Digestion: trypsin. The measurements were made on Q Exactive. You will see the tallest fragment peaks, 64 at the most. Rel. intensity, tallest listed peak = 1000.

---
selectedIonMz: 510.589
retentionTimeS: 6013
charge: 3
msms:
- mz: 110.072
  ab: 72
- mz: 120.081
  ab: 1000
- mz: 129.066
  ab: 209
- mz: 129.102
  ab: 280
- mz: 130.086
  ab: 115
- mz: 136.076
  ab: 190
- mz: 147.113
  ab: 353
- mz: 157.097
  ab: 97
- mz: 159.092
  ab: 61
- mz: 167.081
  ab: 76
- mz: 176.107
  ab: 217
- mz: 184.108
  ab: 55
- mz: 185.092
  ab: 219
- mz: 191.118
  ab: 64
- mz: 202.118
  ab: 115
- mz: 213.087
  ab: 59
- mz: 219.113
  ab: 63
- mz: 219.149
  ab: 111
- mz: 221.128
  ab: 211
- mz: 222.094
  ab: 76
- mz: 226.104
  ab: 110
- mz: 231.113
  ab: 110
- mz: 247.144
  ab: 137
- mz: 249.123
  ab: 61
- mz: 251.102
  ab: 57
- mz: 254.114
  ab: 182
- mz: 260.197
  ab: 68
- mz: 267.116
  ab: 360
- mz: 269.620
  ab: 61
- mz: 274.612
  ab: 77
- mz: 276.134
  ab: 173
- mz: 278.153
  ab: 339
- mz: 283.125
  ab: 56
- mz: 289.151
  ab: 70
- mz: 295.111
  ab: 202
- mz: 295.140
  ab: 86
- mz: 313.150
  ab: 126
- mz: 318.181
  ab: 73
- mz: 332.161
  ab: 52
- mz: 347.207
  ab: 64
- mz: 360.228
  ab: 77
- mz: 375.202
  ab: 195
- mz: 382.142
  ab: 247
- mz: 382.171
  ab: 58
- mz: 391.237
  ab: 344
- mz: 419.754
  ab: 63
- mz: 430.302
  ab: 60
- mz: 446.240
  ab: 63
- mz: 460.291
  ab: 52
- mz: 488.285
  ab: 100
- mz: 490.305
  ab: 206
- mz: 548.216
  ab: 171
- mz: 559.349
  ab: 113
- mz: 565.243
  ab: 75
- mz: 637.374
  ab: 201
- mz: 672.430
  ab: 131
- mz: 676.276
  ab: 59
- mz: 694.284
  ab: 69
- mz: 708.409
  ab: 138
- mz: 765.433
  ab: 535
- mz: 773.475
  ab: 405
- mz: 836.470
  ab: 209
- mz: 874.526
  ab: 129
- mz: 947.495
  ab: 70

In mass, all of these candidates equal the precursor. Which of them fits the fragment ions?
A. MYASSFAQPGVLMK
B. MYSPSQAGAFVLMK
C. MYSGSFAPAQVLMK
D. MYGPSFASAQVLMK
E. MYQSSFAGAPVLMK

B, peptide MYSPSQAGAFVLMK.

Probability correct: 0.99
Fragment annotation: immonium F at 120.081, y7 at 765.433, a2 at 267.116, y1 at 147.113, y3 at 391.237, y2 at 278.153, y1-18 at 129.102, b3 at 382.142, internal-SP at 185.092, internal-AG at 129.066, y8 at 836.470, y4 at 490.305, b2 at 295.111, y5 at 637.374, internal-GAFV at 375.202, immonium Y at 136.076, internal-GAF at 276.134, b5-18 at 548.216, y6 at 708.409, internal-FV at 247.144, internal-PSQ at 313.150, y1-17 at 130.086, internal-FV-28 at 219.149, internal-SP-28 at 157.097, internal-PSQ-18 at 295.140, internal-FVL at 360.228, internal-SP-18 at 167.081, internal-AFV at 318.181, y9-17 at 947.495, b6 at 694.284, internal-AF-28 at 191.118, internal-AF at 219.113, b6-18 at 676.276, internal-YS at 251.102